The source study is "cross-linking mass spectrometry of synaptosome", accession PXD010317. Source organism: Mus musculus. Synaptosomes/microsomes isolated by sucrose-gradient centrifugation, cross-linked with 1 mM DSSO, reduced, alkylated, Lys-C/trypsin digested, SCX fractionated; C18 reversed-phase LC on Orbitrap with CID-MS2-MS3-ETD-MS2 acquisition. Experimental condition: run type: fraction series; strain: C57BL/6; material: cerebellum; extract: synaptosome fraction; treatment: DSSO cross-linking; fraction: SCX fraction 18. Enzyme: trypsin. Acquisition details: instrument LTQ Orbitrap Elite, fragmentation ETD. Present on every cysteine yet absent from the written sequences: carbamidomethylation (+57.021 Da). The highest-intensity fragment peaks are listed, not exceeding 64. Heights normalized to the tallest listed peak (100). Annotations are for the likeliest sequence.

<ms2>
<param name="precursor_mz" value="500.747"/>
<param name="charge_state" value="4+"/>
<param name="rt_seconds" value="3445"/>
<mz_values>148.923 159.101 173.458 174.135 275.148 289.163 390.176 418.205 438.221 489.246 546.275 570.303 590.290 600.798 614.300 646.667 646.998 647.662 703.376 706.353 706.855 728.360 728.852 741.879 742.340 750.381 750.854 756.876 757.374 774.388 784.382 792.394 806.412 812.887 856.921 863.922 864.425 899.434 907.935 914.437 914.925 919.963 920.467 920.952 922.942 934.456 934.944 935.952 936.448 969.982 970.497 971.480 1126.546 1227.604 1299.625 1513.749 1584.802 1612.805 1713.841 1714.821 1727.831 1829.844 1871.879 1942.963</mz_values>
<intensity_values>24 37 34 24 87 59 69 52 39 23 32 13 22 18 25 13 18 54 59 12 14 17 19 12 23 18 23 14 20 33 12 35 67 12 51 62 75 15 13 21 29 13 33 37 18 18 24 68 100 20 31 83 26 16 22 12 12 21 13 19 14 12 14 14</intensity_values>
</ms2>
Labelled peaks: 275.148 (z3) | 390.176 (z4) | 546.275 (z5) | 774.388 (z7) | 438.221 (z8++) | 706.353 (z13++) | 756.876 (z14++) | 792.394 (z15++) | 856.921 (z16++) | 914.437 (z17++) | 174.135 (c1) | 289.163 (c2) | 418.205 (c3) | 489.246 (c4) | 590.290 (c5) | 703.376 (c6) | 1126.546 (c10) | 1227.604 (c11) | 614.300 (c11++) | 728.360 (c13++) | 806.412 (c14++) | 863.922 (c15++) | 935.952 (c17++) | 1299.625 (z12+H) | 1513.749 (z14+H) | 1713.841 (z16+H) | 706.855 (z13++ iso1) | 757.374 (z14++ iso1) | 864.425 (c15++ iso1) | 936.448 (c17++ iso1)
Proposed peptides:
1. RDEATLNPPDTDIRDSGK	99%
Theoretical neutral mass: 1998.9607 Da
Bonds covered: 12 of 17
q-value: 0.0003
Taxon: Mus musculus
Stretches of unproven order: N7-D10, D12-I13, S16-G17